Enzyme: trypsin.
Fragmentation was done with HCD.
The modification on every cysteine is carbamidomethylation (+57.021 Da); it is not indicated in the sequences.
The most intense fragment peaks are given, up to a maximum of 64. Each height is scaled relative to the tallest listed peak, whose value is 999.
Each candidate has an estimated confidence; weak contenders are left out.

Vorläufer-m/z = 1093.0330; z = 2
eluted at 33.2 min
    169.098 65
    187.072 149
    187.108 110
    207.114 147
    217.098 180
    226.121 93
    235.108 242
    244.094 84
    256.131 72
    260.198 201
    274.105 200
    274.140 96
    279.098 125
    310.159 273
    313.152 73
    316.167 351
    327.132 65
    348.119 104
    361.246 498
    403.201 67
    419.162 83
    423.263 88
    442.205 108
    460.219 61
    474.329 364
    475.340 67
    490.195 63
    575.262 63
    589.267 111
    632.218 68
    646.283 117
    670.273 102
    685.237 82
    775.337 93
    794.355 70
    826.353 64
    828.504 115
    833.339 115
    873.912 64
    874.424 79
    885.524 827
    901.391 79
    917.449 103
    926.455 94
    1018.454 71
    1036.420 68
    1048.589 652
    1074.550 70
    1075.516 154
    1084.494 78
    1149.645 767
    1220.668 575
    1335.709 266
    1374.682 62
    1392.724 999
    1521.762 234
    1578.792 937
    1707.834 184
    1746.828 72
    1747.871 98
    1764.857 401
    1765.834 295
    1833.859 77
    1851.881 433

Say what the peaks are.
ion	m/z
int SV-H2O	169.098
int GE	187.072
int SV	187.108
a2	207.114
b2-H2O	217.098
b2	235.108
int GEG	244.094
int SVS-H2O	256.131
y2	260.198
int SGE	274.105
int SVS	274.140
b3-H2O	316.167
y3	361.246
b4-H2O	403.201
b5-H2O	460.219
y4	474.329
b6-H2O	589.267
b7-H2O	646.283
b8-H2O	775.337
y5	828.504
y15-NH3++	874.424
y6	885.524
y16-H2O++	917.449
y16++	926.455
b11	1036.420
y7	1048.589
y8	1149.645
y9	1220.668
y10	1335.709
y11	1392.724
y12	1521.762
y13	1578.792
y14	1707.834
y15-H2O	1746.828
y15	1764.857
y16-H2O	1833.859
y16	1851.881

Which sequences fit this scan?
FSVSGEGEGDATYGK[+226.0776]LTLK
Confidence in the match: fairly confident

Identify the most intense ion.
Peak at m/z 1392.724, assigned y11: the last 11 residues (GDATYGKLTLK), charge 1+.

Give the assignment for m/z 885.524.
For m/z 885.524, the assignment is y6: the last 6 residues (GKLTLK), charge 1+.

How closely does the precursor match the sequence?
m/z (calc) = 1093.0277; error = +4.8 ppm.

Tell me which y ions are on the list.
y2, y3, y4, y5, y6, y7, y8, y9, y10, y11, y12, y13, y14, y15 and y16.